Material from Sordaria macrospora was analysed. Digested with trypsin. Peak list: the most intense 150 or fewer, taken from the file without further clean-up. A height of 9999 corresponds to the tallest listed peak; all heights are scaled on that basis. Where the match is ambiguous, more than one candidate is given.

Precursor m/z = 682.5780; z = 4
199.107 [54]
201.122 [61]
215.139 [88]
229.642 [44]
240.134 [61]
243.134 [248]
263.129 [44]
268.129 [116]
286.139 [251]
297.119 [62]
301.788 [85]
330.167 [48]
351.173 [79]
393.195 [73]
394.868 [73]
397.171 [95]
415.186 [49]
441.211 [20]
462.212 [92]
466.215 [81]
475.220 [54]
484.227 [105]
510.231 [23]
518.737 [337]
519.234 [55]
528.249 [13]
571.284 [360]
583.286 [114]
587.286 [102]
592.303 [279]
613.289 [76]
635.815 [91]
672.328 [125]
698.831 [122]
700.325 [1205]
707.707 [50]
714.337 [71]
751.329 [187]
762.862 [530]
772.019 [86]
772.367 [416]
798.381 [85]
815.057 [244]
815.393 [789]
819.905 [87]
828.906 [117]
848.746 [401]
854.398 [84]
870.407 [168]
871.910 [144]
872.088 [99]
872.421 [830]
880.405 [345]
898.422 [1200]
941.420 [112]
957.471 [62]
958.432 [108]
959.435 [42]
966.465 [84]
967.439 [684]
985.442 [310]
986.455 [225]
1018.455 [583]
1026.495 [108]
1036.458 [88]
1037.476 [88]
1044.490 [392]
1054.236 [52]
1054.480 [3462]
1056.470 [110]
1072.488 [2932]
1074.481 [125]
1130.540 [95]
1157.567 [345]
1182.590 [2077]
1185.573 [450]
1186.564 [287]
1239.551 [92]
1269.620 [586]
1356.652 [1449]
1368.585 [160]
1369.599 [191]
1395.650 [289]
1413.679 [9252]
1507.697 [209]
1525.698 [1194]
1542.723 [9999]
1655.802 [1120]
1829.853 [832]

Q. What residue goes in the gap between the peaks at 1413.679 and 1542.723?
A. Observed difference: 129.044. Matching residue: glutamate (E). Residue mass: 129.043.

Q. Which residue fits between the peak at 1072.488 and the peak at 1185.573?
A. Difference 113.085, in line with leucine or isoleucine (L/I) (residue mass 113.084).

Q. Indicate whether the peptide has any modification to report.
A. Affirmative: acetylation on the N-terminus.

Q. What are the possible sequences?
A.
#1 [Acetyl]-AATEREPTSSIEGSSPNRPQMFHR (prob. 99%)

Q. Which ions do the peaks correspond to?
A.
int. PT	199.107
int. SI	201.122
int. IE-CO	215.139
int. IE	243.134
b3-H2O	268.129
b3	286.139
int. SIE	330.167
y9^3	394.868
b4-H2O	397.171
b4	415.186
b9-H2O^2	484.227
b5	571.284
y9-NH3^2	583.286
a6	672.328
y12-NH3^2	698.831
b6	700.325
y13-H2O^2	762.862
y6-NH3	798.381
y6	815.393
y15^2	871.910
y23^3	872.088
b8-H2O	880.405
b8	898.422
b9-H2O	967.439
b9	985.442
a10	1044.490
b10-H2O	1054.480
b10	1072.488
y9	1182.590
b11	1185.573
y10	1269.620
y11	1356.652
y12-H2O	1395.650
y12	1413.679
y13-NH3	1525.698
y13	1542.723
y14	1655.802
y16	1829.853